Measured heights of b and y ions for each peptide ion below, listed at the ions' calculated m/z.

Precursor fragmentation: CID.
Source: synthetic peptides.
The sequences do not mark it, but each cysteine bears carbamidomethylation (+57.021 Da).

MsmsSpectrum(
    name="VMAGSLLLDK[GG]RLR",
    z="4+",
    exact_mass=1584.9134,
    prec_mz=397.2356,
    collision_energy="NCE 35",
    mz=[175.12,229.49,231.12,288.20,305.52,343.72,401.24,409.92,428.93,452.61,457.78,496.29,514.32,559.29,570.86,571.82,614.38,642.89,672.37,678.41,900.49],
    int=[2,30,10,1,9,46,3,5,6,100,90,47,53,20,5,2,8,9,4,5,4],
    label=["y1","y4^3","b2","y2","y6^3","y4^2","y5^2","y9^3","y10^3","y11^3","y6^2","y12^3","y7^2","b6","y8^2","b10^2","y9^2","y10^2","b7","y11^2","b9"]
)

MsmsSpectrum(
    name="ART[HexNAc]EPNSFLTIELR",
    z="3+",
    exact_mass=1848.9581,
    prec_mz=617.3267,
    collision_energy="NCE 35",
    mz=[228.15,288.20,316.19,372.73,417.25,436.71,446.27,480.23,489.78,530.33,532.27,546.81,553.76,595.33,610.30,631.38,660.83,661.32,717.37,744.46,758.37,781.89,811.92,838.43,872.41,891.53,959.44,978.56,1106.51,1219.60,1320.64],
    int=[1,15,8,15,39,4,8,4,2,47,5,4,10,31,1,100,8,9,7,53,2,5,5,6,3,11,4,6,8,3,1],
    label=["b2","y2","y5^2","y6^2","y3","b6^2","y7^2","b7^2","y8^2","y4","b3","y9^2","b8^2","y10^2","b9^2","y5","b10^2","b4","b11^2","y6","b5","b12^2","y12^2","b13^2","b6","y7","b7","y8","b8","b9","b10"]
)

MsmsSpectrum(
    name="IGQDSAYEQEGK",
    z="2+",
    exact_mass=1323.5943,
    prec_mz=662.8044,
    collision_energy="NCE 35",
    mz=[204.13,299.17,333.18,414.20,456.21,461.24,501.23,572.27,577.75,590.28,606.26,735.33,753.34,824.38,864.37,911.41,992.43,1026.44,1121.47,1154.50,1178.50,1211.52],
    int=[7,11,11,31,2,24,8,20,45,56,30,15,100,61,12,87,10,75,20,5,4,27],
    label=["y2","b3","y3","b4","y8^2","y4","b5","b6","y10^2","y5","y11^2","b7","y6","y7","b8","y8","b9","y9","b10","y10","b11","y11"]
)

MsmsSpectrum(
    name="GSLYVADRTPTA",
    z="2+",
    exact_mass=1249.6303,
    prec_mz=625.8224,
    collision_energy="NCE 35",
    mz=[191.10,258.14,288.16,389.20,421.21,482.25,497.25,520.28,530.77,545.30,553.80,581.30,591.31,597.31,660.33,706.34,731.37,830.44,862.44,963.49,993.50],
    int=[2,4,41,14,13,2,23,23,13,14,6,57,15,5,35,5,79,41,28,100,10],
    label=["y2","b3","y3","y4","b4","b9^2","y9^2","b5","b10^2","y5","y10^2","b11^2","b6","y11^2","y6","b7","y7","y8","b8","b9","y9"]
)

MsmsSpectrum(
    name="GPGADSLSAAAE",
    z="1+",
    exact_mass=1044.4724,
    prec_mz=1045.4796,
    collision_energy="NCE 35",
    mz=[398.17,448.20,485.20,561.29,598.28,648.32,685.32,756.35,763.35,827.39,891.41,898.43],
    int=[27,2,7,6,21,6,9,29,2,80,2,100],
    label=["b5","y5","b6","y6","b7","y7","b8","b9","y8","b10","y10","b11"]
)

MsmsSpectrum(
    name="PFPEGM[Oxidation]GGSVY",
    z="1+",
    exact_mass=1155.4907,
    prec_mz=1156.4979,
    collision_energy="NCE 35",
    mz=[471.22,675.28,686.28,732.30,789.32,815.32,876.36,912.38,975.42,1059.45],
    int=[3,4,7,2,5,2,8,100,26,5],
    label=["b4","b6","y7","b7","b8","y8","b9","y9","b10","y10"]
)

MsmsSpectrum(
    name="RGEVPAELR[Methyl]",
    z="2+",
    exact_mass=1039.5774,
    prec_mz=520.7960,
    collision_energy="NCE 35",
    mz=[189.13,302.22,343.17,442.24,502.30,599.35,610.33,698.42,739.37,852.46,884.48],
    int=[9,88,7,6,3,8,8,10,100,15,9],
    label=["y1","y2","b3","b4","y4","y5","b6","y6","b7","b8","y8"]
)